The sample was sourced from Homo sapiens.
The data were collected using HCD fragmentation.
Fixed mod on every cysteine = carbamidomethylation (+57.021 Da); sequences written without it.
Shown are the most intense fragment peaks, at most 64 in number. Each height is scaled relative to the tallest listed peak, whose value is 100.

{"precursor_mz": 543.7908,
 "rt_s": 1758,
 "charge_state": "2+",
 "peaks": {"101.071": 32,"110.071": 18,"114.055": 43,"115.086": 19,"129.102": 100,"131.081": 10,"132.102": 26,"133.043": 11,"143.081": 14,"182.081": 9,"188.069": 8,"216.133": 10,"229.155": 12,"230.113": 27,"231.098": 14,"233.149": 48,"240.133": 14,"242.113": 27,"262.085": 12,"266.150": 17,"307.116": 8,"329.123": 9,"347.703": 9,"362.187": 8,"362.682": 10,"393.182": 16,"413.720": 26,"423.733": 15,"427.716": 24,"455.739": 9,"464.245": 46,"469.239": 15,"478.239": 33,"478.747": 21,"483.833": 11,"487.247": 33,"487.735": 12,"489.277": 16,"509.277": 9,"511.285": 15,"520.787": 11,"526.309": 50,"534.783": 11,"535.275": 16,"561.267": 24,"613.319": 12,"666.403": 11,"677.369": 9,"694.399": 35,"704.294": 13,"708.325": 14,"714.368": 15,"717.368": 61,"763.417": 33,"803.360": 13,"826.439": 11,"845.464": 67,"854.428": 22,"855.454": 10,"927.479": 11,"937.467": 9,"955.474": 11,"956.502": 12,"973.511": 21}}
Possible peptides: {"(+42.01)-AQKRPACTL": "99%"}
Mods: acetylation on the N-terminus
Elemental formula: C45H79N15O14S
Calculated monoisotopic mass: 1085.5652 Da
Precursor mass error: +1.7 ppm
Matched intensity: 52%
Bonds covered: 7 of 8
Protein match: Cytidine deaminase (CDA, P32320)
Stretches of unproven order: P5-A6
Ion assignments:
immonium Q: 101.07
b1: 114.06
y1: 132.10
immonium C(cam): 133.04
y2: 233.15
b2: 242.11
CT internal: 262.09
b6++: 347.70
y3: 393.18
b7++: 427.72
b8-H2O++: 469.24
b8++: 478.24
y8-NH3++: 478.75
b4-NH3: 509.28
b4: 526.31
prec-H2O++: 534.78
prec-NH3++: 535.28
y5: 561.27
a6: 666.40
b6-NH3: 677.37
b6: 694.40
y6: 717.37
a7: 826.44
y7: 845.46
b7: 854.43
a8: 927.48
b8-H2O: 937.47
b8: 955.47
y8-NH3: 956.50